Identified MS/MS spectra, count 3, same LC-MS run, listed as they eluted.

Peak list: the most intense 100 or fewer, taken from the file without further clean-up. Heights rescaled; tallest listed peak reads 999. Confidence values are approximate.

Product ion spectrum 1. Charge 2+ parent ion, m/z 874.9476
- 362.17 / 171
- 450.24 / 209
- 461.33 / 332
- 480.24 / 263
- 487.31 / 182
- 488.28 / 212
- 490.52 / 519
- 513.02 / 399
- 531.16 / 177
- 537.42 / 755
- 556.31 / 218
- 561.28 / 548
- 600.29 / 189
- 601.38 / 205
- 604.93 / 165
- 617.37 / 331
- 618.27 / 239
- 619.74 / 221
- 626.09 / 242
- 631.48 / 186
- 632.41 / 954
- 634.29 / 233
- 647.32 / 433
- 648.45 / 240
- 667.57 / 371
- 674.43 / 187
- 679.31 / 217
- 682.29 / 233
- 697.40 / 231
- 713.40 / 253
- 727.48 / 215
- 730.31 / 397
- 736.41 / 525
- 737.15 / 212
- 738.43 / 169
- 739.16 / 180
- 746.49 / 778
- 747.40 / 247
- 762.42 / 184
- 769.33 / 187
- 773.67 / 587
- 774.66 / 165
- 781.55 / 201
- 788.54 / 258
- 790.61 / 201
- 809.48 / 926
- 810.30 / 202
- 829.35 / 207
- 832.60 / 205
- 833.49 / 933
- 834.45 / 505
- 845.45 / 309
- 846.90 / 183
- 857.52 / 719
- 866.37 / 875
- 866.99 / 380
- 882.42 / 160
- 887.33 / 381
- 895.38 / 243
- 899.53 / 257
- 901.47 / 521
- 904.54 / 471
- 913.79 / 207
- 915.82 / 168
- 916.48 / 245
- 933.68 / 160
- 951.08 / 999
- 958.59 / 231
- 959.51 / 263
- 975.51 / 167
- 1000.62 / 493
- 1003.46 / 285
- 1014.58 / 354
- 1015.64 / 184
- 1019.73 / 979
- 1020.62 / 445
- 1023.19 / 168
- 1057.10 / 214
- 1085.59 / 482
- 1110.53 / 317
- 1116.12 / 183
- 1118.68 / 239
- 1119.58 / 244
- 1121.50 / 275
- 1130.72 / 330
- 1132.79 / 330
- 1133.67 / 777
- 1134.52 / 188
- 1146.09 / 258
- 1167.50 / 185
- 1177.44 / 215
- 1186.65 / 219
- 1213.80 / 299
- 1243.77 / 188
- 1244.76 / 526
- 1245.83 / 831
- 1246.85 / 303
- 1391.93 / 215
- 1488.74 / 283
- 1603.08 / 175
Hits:
  LM[Oxidation]NEILDASN[Deamidated]GLGASVK | 95%
PTMs: oxidation on M2 and deamidation on N10 | Formula: C73H125N19O28S | Intensity explained: 30% | Protein: Small ribosomal subunit protein uS7 (rpsG, U1F6Y1) | Location: 120-136 | Measured neutral mass: 1747.881 Da | Order taken from the database: L1-M2, N3-E4, G11-L12, G13-K17
Peak assignments: 1019.73 = y11 | 833.49 = y9 | 866.37 = parent-H2O²⁺ | 1245.83 = y13 | 746.49 = y8 | 834.45 = y9 M+1 | 904.54 = y10 | 1020.62 = y11 M+1 | 730.31 = b6 | 461.33 = y5 | 617.37 = b5 | 1132.79 = y12 | 845.45 = b7 | 1246.85 = y13 M+1 | 1003.46 = b9 | 1488.74 = y15 | 899.53 = b8-NH3 | 713.40 = b6-NH3 | 747.40 = y8 M+1 | 916.48 = b8 | 1118.68 = b10 | 600.29 = b5-NH3 | 631.48 = y7 | 487.31 = b4-NH3

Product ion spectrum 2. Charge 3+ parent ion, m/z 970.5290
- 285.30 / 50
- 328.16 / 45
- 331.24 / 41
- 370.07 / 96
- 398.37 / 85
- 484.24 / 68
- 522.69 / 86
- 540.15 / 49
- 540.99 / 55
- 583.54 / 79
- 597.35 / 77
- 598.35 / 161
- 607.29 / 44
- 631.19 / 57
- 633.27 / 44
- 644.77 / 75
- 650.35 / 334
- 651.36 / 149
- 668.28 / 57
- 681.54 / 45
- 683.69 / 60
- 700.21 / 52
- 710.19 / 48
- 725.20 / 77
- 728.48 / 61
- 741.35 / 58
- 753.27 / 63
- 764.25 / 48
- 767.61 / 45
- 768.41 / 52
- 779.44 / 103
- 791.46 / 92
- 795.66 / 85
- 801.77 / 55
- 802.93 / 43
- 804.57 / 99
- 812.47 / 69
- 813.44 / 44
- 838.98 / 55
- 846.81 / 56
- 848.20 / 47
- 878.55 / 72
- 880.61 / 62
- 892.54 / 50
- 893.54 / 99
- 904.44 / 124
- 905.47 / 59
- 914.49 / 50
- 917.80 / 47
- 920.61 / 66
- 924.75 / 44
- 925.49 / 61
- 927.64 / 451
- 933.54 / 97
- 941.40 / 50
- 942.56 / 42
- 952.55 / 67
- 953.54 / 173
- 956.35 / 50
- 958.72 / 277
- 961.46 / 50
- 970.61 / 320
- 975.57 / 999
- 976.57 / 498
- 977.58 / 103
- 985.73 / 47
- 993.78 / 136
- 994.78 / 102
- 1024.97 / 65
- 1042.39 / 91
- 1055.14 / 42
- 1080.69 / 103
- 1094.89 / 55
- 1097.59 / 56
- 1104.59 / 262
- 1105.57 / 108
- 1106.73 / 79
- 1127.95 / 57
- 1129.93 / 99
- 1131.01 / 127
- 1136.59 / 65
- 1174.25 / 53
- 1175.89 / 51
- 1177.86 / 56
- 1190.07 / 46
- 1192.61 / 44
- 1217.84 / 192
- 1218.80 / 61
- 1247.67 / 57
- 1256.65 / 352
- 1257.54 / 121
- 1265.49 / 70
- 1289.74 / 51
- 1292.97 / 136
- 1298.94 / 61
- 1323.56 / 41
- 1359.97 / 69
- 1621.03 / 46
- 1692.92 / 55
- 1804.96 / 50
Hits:
  TPKPLTELISPDWAAALEPVEPQIHR isolated at M+1 | 99%
PTMs: none | Formula: C133H210N34O39 | Intensity explained: 40% | Protein: Uracil-DNA glycosylase (ung, U1F872) | Location: 2-27 | Measured neutral mass: 2908.565 Da (M+1 peak) | Order taken from the database: T1-P2, K3-L5, T6-E7, P11-A15, P22-R26
Peak assignments: 975.57 = y8 | 976.57 = y8 M+1 | 650.35 = y5 | 958.72 = y17²⁺ or b18-H2O²⁺ | 1104.59 = y9 | 1217.84 = y10 | 651.36 = y5 M+1 | 993.78 = b9 | 904.44 = y24³⁺ | 1105.57 = y9 M+1 | 1080.69 = b10 | 779.44 = y6 | 994.78 = b9 M+1 | 1129.93 = b21²⁺ | 791.46 = y21³⁺ | 878.55 = y7 | 880.61 = b8 | 1218.80 = y10 M+1 | 540.99 = b10²⁺ | 1804.96 = b17 | 1621.03 = b15 | 767.61 = b7

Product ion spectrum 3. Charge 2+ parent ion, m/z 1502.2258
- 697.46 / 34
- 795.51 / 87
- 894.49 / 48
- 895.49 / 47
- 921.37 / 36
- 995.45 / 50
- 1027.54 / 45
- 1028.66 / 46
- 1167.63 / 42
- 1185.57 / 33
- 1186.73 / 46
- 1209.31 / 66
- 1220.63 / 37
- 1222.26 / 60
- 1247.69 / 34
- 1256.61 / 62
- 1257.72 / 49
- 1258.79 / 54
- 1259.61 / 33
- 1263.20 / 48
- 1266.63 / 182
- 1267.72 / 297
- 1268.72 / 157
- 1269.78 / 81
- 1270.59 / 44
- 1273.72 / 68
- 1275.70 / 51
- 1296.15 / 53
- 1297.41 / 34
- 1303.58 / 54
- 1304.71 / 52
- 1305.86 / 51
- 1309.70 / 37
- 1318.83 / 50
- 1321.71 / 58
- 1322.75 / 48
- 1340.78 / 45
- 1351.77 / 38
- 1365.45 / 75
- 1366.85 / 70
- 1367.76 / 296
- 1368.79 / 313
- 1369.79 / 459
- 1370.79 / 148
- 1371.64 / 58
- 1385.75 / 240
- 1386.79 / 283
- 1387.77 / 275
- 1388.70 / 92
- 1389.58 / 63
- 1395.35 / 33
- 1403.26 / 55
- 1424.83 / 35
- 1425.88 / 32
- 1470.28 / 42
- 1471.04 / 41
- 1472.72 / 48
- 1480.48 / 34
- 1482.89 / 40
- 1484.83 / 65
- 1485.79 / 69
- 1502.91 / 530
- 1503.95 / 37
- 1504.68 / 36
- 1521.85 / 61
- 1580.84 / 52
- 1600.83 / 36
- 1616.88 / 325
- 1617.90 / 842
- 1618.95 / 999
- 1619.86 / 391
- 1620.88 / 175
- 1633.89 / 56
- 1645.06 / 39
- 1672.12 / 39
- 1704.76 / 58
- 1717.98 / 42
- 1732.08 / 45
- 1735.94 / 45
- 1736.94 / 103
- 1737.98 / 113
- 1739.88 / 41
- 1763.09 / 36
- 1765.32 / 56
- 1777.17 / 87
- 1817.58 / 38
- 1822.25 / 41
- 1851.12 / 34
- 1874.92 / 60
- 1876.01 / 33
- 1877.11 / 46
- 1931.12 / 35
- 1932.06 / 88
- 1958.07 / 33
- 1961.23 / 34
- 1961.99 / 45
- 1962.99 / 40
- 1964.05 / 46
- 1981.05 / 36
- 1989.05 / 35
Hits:
  AHEATWVVM[Oxidation]SGSLPPGVPAAWYAAMTER isolated at M+2 | 85%
PTMs: oxidation on M9 | Formula: C135H201N35O39S2 | Intensity explained: 14% | Protein: 1-phosphofructokinase (L860_08820, A0A9X5R0Q5) | Location: 125-152 | Measured neutral mass: 3002.437 Da (M+2 peak) | Order taken from the database: A1-V7, M9-G11, S12-L13, P15-V17, P18-A20, W21-R28
Peak assignments: 1616.88 = y15 | 1367.76 = b13-H2O | 1385.75 = b13 | 1266.63 = y11 | 795.51 = b7 | 894.49 = b8 | 1027.54 = y8 | 1735.94 = b17 | 1717.98 = b17-H2O | 1167.63 = b11-H2O | 1482.89 = b14 | 1185.57 = b11

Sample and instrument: In terms of species, the sample is from Cutibacterium granulosum DSM 20700. The peptides come from proteins digested with trypsin. Setup: Orbitrap Fusion Lumos, CID. Fragment tolerance: 0.5 m/z.